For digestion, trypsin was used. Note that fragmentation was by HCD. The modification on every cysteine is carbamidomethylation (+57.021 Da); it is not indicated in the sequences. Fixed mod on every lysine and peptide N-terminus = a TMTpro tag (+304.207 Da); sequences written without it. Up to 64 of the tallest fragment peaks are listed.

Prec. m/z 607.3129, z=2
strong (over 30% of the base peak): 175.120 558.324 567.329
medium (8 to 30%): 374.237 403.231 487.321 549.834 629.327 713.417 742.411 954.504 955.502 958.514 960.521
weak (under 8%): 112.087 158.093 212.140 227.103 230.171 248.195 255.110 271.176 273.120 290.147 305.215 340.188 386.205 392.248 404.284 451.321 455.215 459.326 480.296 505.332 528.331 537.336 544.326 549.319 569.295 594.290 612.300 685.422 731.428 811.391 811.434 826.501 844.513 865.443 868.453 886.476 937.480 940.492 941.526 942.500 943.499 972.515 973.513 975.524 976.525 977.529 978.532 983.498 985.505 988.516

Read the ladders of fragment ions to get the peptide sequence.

The precursor ion (m/z 607.3129, charge 2+) has a neutral mass of 1212.611 Da.

Reading from the C-terminal end, the y series starts at water plus a proton (19.018):
y1 175.120: +156.102 = R
y2 290.147: +115.027 = D
y3 403.231: +113.084 = L/I
y5 629.327: +226.096 = a gap that may be E + P (this step gives no order)
y6 742.411: +113.084 = L/I
Going from the last y ion to the whole peptide (MH+): 471.21 = S(+79.97) with the terminal +304.21

Combined: S[+79.9663]L[226.096 Da]LDR. These steps give only the mass of each gap. L stands for leucine or isoleucine, which have the same mass.

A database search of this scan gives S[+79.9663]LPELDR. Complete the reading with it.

226.096 Da is PE, whose residues add up to 226.095.
Whole peptide: calculated 1212.608 Da, measured 1212.611.

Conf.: 99%
Ions assigned: 175.120 is y(1), 290.147 is y(2), 403.231 is y(3), 629.327 is y(5), 742.411 is y(6), 811.391 is b(4), 158.093 is y(1)-NH3, 273.120 is y(2)-NH3, 386.205 is y(3)-NH3, 612.300 is y(5)-NH3, 487.321 is b(2)-H3PO4, 713.417 is b(4)-H3PO4, 826.501 is b(5)-H3PO4, 941.526 is b(6)-H3PO4, 558.324 is p-H3PO4 2+, 227.103 is PE internal, 340.188 is LPE internal, 455.215 is PELD internal, 112.087 is imm. R-NH3, 305.215 is cleaved tag